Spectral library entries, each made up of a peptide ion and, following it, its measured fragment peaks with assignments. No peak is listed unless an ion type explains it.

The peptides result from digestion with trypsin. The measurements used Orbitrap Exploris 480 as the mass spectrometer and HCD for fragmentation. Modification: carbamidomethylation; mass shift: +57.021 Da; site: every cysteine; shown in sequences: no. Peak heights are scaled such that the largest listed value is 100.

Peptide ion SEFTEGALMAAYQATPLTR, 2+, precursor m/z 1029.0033
120.080 84 "Imm-F"
136.075 100 "Imm-Y"
175.118 55 "y1+"
199.069 13 "b2-H2O+"
217.080 30 "b2+"
242.148 25 "int(GAL)"
486.298 23 "y4+"
587.344 23 "y5+"
704.285 14 "b7-H2O+"
786.431 22 "y7+"
835.380 17 "b8+"
949.496 23 "y8+"
1091.571 61 "y10+"
1222.619 63 "y11+"
1335.692 40 "y12+"
1463.724 33 "y14+"
Est. probability: 99%

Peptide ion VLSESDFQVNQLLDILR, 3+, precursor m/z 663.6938
120.080 85 "Imm-F"
158.092 5 "y1-NH3+"
173.128 5 "int(LS-CO)"
175.118 38 "y1+"
183.113 8 "int(LS-H2O)"
185.164 100 "a2+"
189.086 11 "int(SE-CO)"
199.180 10 "int(LL-CO)"
201.123 17 "int(LS)"
213.159 48 "b2+"
214.119 8 "int(VN)"
214.160 6 "b2+ isotope"
217.081 20 "int(SE)"
227.175 6 "int(LL)"
228.134 6 "int(QV)"
229.118 9 "int(LD)"
235.106 7 "int(DF-CO)"
243.108 14 "int(NQ)"
263.102 5 "int(DF)"
271.176 8 "y2-NH3+"
276.132 15 "int(FQ)"
288.202 14 "y2+"
300.191 6 "b3+"
304.114 6 "int(SES)"
342.199 5 "int(LLD)"
391.159 6 "int(DFQ)"
401.286 40 "y3+"
411.224 5 "b4-H2O+"
419.140 18 "int(SESD)"
429.235 5 "b4+"
478.192 6 "int(SDFQ)"
516.314 50 "y4+"
613.279 7 "b6-H2O+"
629.396 100 "y5+"
631.289 23 "b6+"
742.479 63 "y6+"
760.347 7 "b7-H2O+"
778.360 9 "b7+"
853.511 15 "y7-NH3+"
870.541 28 "y7+"
888.412 8 "b8-H2O+"
889.392 7 "b8-NH3+"
906.412 17 "b8+"
967.555 17 "y8-NH3+"
984.582 69 "y8+"
1005.484 6 "b9+"
1066.626 10 "y9-NH3+"
1083.649 28 "y9+"
1194.673 6 "y10-NH3+"
1211.706 11 "y10+"
Est. probability: 99%

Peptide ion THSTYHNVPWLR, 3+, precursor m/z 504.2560
110.071 100 "Imm-H"
136.075 60 "Imm-Y"
158.091 10 "y1-NH3+"
159.091 15 "Imm-W"
175.118 57 "y1+"
239.113 23 "b2+"
286.171 9 "y4++"
364.158 20 "b6++"
421.181 19 "b7++"
474.276 8 "y3+"
571.331 68 "y4+"
590.260 8 "b5+"
670.409 10 "y5+"
784.442 17 "y6+"
Est. probability: 99%

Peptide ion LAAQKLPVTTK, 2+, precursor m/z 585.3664
129.102 87 "y1-H2O+"
130.086 20 "y1-NH3+"
147.112 63 "y1+"
157.133 10 "a2+"
185.128 17 "b2+"
230.149 23 "y2-H2O+"
248.160 100 "y2+"
256.165 2 "b3+"
310.212 7 "int(LPV)"
349.208 4 "y3+"
384.227 4 "b4+"
449.274 3 "y8-NH3++"
493.307 4 "y9++"
528.822 5 "y10++"
545.329 12 "y5+"
625.403 3 "b6+"
658.413 8 "y6+"
786.506 6 "y7+"
Est. probability: 99%